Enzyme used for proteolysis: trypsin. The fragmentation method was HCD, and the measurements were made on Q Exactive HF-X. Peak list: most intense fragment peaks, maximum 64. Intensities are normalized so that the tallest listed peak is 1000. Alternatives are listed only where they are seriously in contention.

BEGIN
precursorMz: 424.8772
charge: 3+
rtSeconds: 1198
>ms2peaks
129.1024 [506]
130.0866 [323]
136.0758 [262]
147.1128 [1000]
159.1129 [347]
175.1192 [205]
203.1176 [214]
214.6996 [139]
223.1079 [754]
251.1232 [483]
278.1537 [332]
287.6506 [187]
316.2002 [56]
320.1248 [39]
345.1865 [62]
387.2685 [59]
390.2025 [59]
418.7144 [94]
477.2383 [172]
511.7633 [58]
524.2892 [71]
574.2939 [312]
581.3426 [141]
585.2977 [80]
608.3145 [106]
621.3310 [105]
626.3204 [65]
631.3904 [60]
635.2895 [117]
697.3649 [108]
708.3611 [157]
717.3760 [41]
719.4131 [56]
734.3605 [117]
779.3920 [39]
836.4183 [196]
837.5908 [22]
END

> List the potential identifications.
* SYSVGASGSSSRK (very high, 99%)

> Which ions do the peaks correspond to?
m/z 147.1128: y1
m/z 223.1079: a2
m/z 129.1024: y1-H2O
m/z 130.0866: y1-NH3
m/z 136.0758: Y immonium
m/z 836.4183: y9
m/z 708.3611: y7
m/z 621.3310: y6
m/z 418.7144: y9(2+)
m/z 390.2025: y8(2+)
m/z 511.7633: y11(2+)
m/z 320.1248: b3-H2O
m/z 779.3920: y8

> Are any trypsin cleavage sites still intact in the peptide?
The chain stayed uncut after R12, which makes 1.

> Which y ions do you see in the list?
y1, y6, y7, y8, y9 and y11.

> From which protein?
Cleavage and polyadenylation specificity factor subunit 7 (Cpsf7, Q8BTV2), residues 407 to 419.

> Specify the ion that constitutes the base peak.
At m/z 147.1128 the ion is y1, which denotes the last residue (K), charge 1+.